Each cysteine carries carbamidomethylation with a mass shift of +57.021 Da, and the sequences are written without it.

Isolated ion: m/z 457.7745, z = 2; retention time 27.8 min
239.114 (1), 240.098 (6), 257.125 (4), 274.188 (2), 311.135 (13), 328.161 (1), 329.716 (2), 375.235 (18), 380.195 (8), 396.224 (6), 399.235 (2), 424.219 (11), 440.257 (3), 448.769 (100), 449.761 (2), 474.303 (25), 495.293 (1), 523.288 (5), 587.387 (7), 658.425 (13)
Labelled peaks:
mz,ion
274.188,y2
375.235,y3
474.303,y4
587.387,y5
658.425,y6
329.716,y6^2
257.125,b2
328.161,b3
399.235,b7^2
239.114,b2-H2O
240.098,b2-NH3
311.135,b3-NH3
424.219,b4-NH3
523.288,b5-NH3
448.769,precursor-H2O^2
Best hit: QQALVTRV (0.99)
Monoisotopic mass: 913.5345 Da
Precursor mass error: -0.1 ppm
Order not fixed by the main ion series: none

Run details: Experimental condition: run type: standard. MS/MS fragmentation: HCD. The peptides are synthetic standards.